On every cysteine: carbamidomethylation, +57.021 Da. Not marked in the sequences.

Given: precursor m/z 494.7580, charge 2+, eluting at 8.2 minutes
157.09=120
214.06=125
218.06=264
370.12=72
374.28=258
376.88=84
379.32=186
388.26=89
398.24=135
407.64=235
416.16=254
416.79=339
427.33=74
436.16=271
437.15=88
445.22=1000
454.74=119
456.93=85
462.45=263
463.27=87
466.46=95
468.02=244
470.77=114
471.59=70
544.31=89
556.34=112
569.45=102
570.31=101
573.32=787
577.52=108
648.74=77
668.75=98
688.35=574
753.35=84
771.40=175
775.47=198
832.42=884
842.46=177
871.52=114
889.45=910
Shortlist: {"VGGSDQAK[+27.9949]AK": 0.90}
PTMs: formylation on K8 | Chemical formula: C40H69N13O16 | Monoisotopic mass: 987.4985 Da | Mass error: +3.0 ppm | Share of listed intensity explained: 72% | Backbone bonds with an ion: 9 of 9 | Protein: Claudin-10 (Cldn10, Q9Z0S6) | Residues: 106-115 | Measured neutral mass: 987.501 Da
Identified fragments:
  218.06 y2
  374.28 y3
  445.22 y4
  573.32 y5
  688.35 y6
  775.47 y7
  832.42 y8
  416.79 y8++
  889.45 y9
  157.09 b2
  214.06 b3
  416.16 b5
  544.31 b6
  771.40 b8
  842.46 b9
  427.33 y4-H2O
  556.34 y5-NH3
  398.24 b5-H2O
  753.35 b8-H2O
  388.26 y7++ or a5

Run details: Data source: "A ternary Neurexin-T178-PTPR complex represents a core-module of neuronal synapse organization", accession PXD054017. Species in the dataset: Mus musculus and Rattus norvegicus. Conditions of this sample: material: brain membrane fraction; treatment: affinity purification with anti-NRX1-3; method: Orbitrap Elite, CID top10. Protein digestion was performed with trypsin. For these spectra the fragmentation method was CID. Fragment masses are of low resolution, good to about 0.5 m/z.